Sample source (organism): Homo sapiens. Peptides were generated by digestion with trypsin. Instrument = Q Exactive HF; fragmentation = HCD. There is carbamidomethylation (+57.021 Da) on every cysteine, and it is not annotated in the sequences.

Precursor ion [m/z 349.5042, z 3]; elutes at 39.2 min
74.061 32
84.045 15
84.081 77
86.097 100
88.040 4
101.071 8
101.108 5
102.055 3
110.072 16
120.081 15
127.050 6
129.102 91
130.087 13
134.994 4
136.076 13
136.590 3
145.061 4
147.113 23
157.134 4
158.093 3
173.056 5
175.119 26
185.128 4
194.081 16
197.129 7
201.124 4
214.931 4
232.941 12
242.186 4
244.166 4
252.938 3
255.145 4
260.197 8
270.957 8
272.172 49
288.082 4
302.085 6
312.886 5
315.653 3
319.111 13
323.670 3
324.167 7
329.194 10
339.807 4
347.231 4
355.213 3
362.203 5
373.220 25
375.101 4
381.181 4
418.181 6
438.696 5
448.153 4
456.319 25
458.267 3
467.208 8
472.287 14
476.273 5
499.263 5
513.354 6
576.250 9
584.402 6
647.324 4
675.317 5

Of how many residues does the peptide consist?
9 residues in total.

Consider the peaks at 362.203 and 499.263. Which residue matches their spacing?
Observed 137.060, residue mass 137.059, matched to histidine (H).

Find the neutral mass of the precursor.
1045.491 Da, the result of (m/z minus 1.00728) times 3.

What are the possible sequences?
LGN[Deamidated]DFHTNK
Confidence in the match: very strong, 98%

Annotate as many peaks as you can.
74.06 → y1^2
84.08 → imm K-NH3
86.10 → imm L/I
88.04 → imm D
101.11 → imm K
110.07 → imm H
120.08 → imm F
129.10 → y1-H2O
130.09 → y1-NH3
147.11 → y1
288.08 → internal GN[Deamidated]D
323.67 → y5^2
362.20 → y3
381.18 → y6^2
438.70 → y7^2
467.21 → y8^2
499.26 → y4

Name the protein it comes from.
Small ribosomal subunit protein eS17 (RPS17, P08708), residues 24 to 32.

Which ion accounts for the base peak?
Identity of m/z 86.097: imm L/I - the immonium ion of leucine or isoleucine.

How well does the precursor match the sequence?
A theoretical m/z of 349.5016 puts the error at +7.5 ppm.

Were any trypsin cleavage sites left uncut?
Missed sites: 0.